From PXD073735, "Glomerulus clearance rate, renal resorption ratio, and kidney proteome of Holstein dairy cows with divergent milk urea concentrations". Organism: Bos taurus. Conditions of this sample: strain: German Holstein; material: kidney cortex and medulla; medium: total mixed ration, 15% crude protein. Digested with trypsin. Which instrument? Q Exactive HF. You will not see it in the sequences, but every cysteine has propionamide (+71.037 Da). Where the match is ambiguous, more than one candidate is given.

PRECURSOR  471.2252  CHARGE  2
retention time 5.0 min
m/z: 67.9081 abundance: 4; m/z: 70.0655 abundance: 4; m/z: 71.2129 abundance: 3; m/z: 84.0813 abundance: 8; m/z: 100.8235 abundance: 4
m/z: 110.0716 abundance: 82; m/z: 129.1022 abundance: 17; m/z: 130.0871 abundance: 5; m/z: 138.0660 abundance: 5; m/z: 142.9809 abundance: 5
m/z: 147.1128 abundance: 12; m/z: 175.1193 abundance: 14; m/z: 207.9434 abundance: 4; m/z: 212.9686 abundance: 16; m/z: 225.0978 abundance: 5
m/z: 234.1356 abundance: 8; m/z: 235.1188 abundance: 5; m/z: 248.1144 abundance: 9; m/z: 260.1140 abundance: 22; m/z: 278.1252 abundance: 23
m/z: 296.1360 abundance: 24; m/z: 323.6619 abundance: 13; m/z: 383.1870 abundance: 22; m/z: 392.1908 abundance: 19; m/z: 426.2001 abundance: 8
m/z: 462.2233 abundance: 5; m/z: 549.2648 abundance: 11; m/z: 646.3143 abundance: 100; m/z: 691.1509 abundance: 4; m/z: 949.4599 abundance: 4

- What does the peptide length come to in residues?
  9 residues in total.

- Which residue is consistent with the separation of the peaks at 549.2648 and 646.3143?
  The gap comes to 97.0495. The residue that fits is proline (P), residue mass 97.0528.

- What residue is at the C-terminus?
  The residue is arginine (R).

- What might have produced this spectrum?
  {"ASHPSASER": "99%"}

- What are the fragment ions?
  {"y6": 646.31, "imm(H)": 110.07, "b3": 296.14, "b3-H2O": 278.13, "y7-H2O^2": 383.19, "y7^2": 392.19, "y1": 175.12, "y6^2": 323.66, "y5": 549.26, "internal HP": 235.12, "internal SH": 225.10, "imm(P)": 70.07}

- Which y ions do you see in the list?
  y1, y5, y6 and y7.

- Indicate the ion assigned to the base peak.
  m/z 646.3143 is assigned as y6, that is, the last 6 residues (PSASER), charge 1+.

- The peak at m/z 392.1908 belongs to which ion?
  Ion y7^2 is the peak at m/z 392.1908: the last 7 residues (HPSASER), charge 2+.

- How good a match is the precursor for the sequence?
  The theoretical value, m/z 471.2254, yields a relative error of -0.4 ppm.